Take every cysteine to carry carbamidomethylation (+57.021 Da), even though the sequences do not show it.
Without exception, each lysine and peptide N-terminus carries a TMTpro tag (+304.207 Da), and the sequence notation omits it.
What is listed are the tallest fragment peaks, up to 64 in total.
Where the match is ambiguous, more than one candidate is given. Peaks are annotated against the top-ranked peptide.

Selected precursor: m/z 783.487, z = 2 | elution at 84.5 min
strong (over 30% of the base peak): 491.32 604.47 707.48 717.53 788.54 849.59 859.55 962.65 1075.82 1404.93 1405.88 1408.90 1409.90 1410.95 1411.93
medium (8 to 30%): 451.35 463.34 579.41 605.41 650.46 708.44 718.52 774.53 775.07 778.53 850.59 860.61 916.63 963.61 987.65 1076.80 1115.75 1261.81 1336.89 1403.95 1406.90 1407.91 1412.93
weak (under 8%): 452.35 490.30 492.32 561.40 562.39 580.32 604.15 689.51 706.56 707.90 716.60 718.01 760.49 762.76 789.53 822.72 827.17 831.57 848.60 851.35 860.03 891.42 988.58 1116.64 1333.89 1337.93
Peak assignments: 451.35 is y1 +K, 579.41 is y2 +Q, 650.46 is y3 +A, 707.48 is y4 +G, 778.53 is y5 +A, 849.59 is y6 +A, 962.65 is y7 +L, 1075.82 is y8 +L, 491.32 is b1 +W, 604.47 is b2 +L, 717.53 is b3 +L, 788.54 is b4 +A, 859.55 is b5 +A, 916.63 is b6 +G, 987.65 is b7 +A, 1115.75 is b8 +Q, 561.40 is y2-H2O, 562.39 is y2-NH3, 463.34 is a1, 774.53 is p-H2O^2, 452.35 is y1 iso1, 492.32 is b1 iso1, 580.32 is y2 iso1, 605.41 is b2 iso1, 789.53 is b4 iso1, 850.59 is y6 iso1, 963.61 is y7 iso1, 988.58 is b7 iso1, 1076.80 is y8 iso1, 1116.64 is b8 iso1
Candidate: WLLAAGAQK 0.99
Modifications: only the fixed ones; Molecular formula: C61[13C]14H122N14[15N]4O17; Bond coverage: 8 of 8; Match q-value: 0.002; Order not fixed by the main ion series: none

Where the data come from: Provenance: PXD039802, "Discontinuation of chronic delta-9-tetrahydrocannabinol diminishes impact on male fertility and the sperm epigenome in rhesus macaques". Biological source: Macaca mulatta. Recorded for this sample: run type: fraction series; material: seminal fluid; mixed conditions: pre-THC, moderate THC, heavy THC and post-discontinuation samples plus pooled reference. The protein sample was treated with trypsin for digestion. Data acquired on Orbitrap Fusion. Fragments were measured at unit resolution, so match them within 0.5 m/z.